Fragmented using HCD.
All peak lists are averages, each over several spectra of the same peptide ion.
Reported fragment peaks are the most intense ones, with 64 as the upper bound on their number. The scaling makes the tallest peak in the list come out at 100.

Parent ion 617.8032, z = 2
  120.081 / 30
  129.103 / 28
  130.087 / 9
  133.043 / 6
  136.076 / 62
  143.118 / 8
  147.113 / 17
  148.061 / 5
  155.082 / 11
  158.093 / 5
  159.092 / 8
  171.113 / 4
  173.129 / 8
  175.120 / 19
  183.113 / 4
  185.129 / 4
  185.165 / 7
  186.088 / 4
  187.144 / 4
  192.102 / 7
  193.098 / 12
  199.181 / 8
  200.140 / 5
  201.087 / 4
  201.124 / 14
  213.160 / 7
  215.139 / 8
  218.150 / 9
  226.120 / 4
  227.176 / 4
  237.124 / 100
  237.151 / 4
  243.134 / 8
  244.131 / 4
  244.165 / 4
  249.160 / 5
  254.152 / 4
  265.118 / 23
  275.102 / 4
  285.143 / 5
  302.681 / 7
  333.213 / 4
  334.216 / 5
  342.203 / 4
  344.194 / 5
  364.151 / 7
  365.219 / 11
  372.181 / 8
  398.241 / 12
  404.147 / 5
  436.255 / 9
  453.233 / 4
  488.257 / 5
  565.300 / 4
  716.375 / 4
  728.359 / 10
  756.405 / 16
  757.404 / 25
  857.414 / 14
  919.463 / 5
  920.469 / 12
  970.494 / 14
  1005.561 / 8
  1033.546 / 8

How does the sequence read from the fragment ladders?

The precursor at m/z 617.8032 with charge 2+ has a neutral mass of 1233.592 Da.

y series, C-terminal end first, starting from the mass of water plus a proton (19.018):
y1 147.113: +128.095 = K
y2 218.150: +71.037 = A
y3 365.219: +147.069 = F
y4 436.255: +71.036 = A
y5 565.300: +129.045 = E
y6 728.359: +163.059 = Y
y7 857.414: +129.055 = E
y8 970.494: +113.080 = L/I
Remainder from the last y ion to MH+: 264.11 = a gap (could be T + Y, in either order)

These singly charged ions give only part of the sequence: [gap 264.11]LEYEAFAK. L = Leu or Ile.

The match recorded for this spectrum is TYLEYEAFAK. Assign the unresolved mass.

264.11 Da is TY, whose residues add up to 264.111.
Calculated mass 1233.592 Da; observed 1233.592 Da.

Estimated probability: 0.99
Identified fragments:
ion	m/z
immonium F	120.081
y1-18	129.103
y1-17	130.087
immonium Y	136.076
y1	147.113
y2-18	200.140
int EA	201.087
y2-17	201.124
int LE-28	215.139
y2	218.150
a2	237.124
int LE	243.134
b2	265.118
int YEA	364.151
y3	365.219
y4	436.255
y5	565.300
y6	728.359
y7	857.414
y8	970.494